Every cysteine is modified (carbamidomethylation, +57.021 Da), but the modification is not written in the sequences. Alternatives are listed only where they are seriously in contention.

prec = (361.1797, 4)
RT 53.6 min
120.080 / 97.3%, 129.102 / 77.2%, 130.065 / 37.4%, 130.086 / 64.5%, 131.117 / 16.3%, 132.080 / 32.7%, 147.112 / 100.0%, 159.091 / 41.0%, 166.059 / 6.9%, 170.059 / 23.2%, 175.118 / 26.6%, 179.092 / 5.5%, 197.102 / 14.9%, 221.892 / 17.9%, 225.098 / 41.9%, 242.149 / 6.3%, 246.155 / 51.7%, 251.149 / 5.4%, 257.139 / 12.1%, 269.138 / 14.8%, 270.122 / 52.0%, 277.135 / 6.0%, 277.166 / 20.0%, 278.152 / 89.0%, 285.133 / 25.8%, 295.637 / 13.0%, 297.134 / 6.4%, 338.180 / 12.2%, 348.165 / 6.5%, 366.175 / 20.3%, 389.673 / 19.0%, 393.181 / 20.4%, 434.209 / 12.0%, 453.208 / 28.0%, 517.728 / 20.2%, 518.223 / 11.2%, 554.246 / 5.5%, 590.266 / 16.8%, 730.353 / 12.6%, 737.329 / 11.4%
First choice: LQWFHSHLDMK, 99%
Modified residues: none
Elemental formula: C67H96N18O16S
Theoretical neutral mass: 1440.6972 Da
Precursor error: -5.2 ppm
Share of listed intensity explained: 62%
Bonds covered: 6 of 10
Protein: Translation machinery-associated protein 16 (Tma16, Q9CR02)
Location: 55-65
Species: Mus musculus
Observed mass: 1440.690 Da
Interpreted peaks:
- 147.112: y1
- 278.152: y2
- 393.181: y3
- 730.353: y6
- 434.209: y7^2+
- 242.149: b2
- 129.102: y1-18
- 130.086: y1-17
- 348.165: b5-17^2+
- 197.102: int HS-28
- 225.098: int HS
- 251.149: int HL
- 257.139: int FH-28
- 285.133: int FH
- 338.180: int SHL
- 366.175: int HLD
- 453.208: int SHLD
- 120.080: imm F
- 159.091: imm W

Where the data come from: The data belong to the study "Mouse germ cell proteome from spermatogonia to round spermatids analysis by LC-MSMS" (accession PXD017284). The sample was prepared from Mus musculus. The sample: material: male germ cells; fraction: fraction 4. Protein cleavage by trypsin. The mass spectrometer used was Q Exactive HF, with HCD as the fragmentation method.